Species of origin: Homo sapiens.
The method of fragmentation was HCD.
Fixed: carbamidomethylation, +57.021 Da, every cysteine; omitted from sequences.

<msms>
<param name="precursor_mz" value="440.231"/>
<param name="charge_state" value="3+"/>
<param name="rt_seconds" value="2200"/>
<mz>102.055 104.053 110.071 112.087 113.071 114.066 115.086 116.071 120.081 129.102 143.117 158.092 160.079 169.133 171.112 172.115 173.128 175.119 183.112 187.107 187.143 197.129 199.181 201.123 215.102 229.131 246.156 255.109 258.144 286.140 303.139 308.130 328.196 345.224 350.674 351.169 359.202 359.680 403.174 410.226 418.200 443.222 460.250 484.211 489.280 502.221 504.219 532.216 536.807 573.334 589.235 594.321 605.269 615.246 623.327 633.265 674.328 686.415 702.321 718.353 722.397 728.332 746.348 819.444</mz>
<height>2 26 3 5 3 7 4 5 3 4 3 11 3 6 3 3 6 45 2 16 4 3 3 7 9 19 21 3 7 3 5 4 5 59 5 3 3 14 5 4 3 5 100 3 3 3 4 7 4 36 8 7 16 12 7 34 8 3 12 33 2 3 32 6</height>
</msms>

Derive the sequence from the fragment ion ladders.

The precursor is at m/z 440.231, its charge is 3+, and its neutral mass is 1317.671 Da.

y series, C-terminal residue first, counted from water plus a proton (19.018):
y1 175.119: +156.101 = R
y2 246.156: +71.037 = A
y3 345.224: +99.068 = V
y4 460.250: +115.026 = D
y5 573.334: +113.084 = L/I
y6 686.415: +113.081 = L/I
Gap from the last y ion to MH+: 632.26 = a gap, not read here

b series, reading in from the N-terminus, initial value a proton (1.007):
b(n) 403.174: +402.167 = a gap, not read here
b(n) 532.216: +129.042 = E
b(n) 633.265: +101.049 = T
b(n) 746.348: +113.083 = L/I

Result: {402.167}ETLLDVAR, incomplete where a mass is shown. Any L could be I.

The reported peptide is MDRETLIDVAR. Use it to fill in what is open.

402.167 Da is MDR, whose residues add up to 402.169.
Calculated mass 1317.671 Da; observed 1317.671 Da.

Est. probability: 0.99
Fragment ions: immonium E at 102.055; immonium M at 104.053; immonium R-NH3 at 112.087; internal VA-CO at 143.117; y1-NH3 at 158.092; internal VA at 171.112; y1 at 175.119; internal DV-CO at 187.107; internal DV at 215.102; y2-NH3 at 229.131; y2 at 246.156; internal DVA at 286.140; b5-H2O^2 at 308.130; y3-NH3 at 328.196; y3 at 345.224; b3 at 403.174; y4-NH3 at 443.222; y4 at 460.250; internal DRET at 502.221; a4 at 504.219; b4 at 532.216; y9^2 at 536.807; y5 at 573.334; y10^2 at 594.321; a5 at 605.269; b5 at 633.265; y6 at 686.415; a6 at 718.353; b6-H2O at 728.332; b6 at 746.348